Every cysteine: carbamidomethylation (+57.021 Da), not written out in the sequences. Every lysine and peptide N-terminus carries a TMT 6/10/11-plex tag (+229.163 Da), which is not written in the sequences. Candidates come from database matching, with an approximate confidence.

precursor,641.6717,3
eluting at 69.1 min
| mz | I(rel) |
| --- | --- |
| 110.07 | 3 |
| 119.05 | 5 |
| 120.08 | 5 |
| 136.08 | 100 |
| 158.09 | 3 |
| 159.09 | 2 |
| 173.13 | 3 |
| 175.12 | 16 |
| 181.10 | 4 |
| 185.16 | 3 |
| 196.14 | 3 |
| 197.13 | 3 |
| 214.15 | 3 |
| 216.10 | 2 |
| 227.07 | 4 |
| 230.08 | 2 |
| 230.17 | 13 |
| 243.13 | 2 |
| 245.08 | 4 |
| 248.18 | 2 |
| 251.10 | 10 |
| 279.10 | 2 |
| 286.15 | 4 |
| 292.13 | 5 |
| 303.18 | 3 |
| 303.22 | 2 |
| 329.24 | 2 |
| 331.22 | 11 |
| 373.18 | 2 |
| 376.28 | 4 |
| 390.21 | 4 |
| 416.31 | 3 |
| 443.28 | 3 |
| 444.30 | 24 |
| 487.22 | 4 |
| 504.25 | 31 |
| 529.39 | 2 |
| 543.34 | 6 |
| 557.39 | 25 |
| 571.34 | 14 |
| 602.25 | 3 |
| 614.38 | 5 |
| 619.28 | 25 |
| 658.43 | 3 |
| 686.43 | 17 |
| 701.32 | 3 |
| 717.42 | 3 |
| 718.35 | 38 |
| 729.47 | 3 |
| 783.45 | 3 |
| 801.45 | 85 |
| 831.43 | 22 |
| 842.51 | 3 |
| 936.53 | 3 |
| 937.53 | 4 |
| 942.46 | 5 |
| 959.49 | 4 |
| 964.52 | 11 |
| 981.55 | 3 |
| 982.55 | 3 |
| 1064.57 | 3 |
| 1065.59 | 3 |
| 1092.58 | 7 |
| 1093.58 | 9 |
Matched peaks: immonium Y = 136.08; b5 = 801.45; y6 = 718.35; y4 = 504.25; y5 = 619.28; b3 = 557.39; b2 = 444.30; y7 = 831.43; b4 = 686.43; y1 = 175.12; cleaved tag = 230.17; b6 = 964.52; b1 = 331.22; int DY-CO = 251.10; b7 iso1 = 1093.58; b7 = 1092.58; int YQ = 292.13; y8-NH3 = 942.46; int ED = 245.08; y8 = 959.49; y2-NH3 = 286.15; y3 = 390.21; y4-NH3 = 487.22; int ED-H2O = 227.07; y5-NH3 = 602.25; a2 = 416.31; y1-NH3 = 158.09; b5-H2O = 783.45; y6-NH3 = 701.32; a4 = 658.43; y2 = 303.18; a3 = 529.39; y3-NH3 = 373.18; int SQ = 216.10; a1 = 303.22; int DN = 230.08; int DY = 279.10; int LE = 243.13
Matches:
1. TLLEDYQIVDNSQR	high
Molecular formula: C80[13C]4H136N21[15N]O29
Calculated monoisotopic mass: 1921.9948 Da
Species: Homo sapiens
Observed mass: 1921.993 Da
Order not shown by the fragments: none

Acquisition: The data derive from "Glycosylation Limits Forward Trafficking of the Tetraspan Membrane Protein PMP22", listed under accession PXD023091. Sample organism: Homo sapiens. The sample: strain: HEK293; material: cell lysate; treatment: anti-myc co-immunoprecipitation (PMP22 bait); extract: anti-myc immunoprecipitate; method: TMT 6-plex, MudPIT LC-MS/MS. Cleavage enzyme: trypsin. How were the ions fragmented? By HCD.